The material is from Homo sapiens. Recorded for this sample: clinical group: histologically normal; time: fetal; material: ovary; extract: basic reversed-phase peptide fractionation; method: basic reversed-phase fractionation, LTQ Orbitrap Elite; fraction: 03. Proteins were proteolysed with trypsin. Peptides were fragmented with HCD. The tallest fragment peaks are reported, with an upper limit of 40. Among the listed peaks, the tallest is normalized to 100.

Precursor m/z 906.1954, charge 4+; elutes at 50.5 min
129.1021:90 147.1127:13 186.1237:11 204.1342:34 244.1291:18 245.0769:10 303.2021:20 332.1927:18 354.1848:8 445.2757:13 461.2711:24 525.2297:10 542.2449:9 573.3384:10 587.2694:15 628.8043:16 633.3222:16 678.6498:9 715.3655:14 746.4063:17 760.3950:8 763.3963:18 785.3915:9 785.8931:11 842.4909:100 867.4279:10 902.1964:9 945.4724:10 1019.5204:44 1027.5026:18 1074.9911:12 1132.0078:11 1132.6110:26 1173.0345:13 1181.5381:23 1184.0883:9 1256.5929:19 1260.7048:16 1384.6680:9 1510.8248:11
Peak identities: 129.1021 is y1-H2O | 147.1127 is y1 | 186.1237 is y2-H2O | 204.1342 is y2 | 244.1291 is DK internal | 245.0769 is ED internal | 303.2021 is y3 | 461.2711 is y5 | 542.2449 is PSELD internal | 587.2694 is b5 | 628.8043 is b11^2 | 633.3222 is y7 | 678.6498 is b18^3 | 715.3655 is b6 | 746.4063 is y8 | 785.3915 is b14^2 | 785.8931 is b14^2 13C | 945.4724 is y18^2 | 1019.5204 is y10 | 1074.9911 is b19^2 | 1132.0078 is b20^2 | 1132.6110 is y11 | 1173.0345 is b21-NH3^2 | 1181.5381 is b21^2 | 1256.5929 is b11 | 1260.7048 is y12 | 1384.6680 is b12
Proposed peptide: (ac)-AEDKTKPSELDQGKYDADDNVKIIC(cam)LGDSAVGK (0.99)
Elemental formula: C153H249N41O58S | Error: +0.3 ppm | Matched intensity: 68% | Bonds covered: 18 of 32 | Neutral mass: 3620.752 Da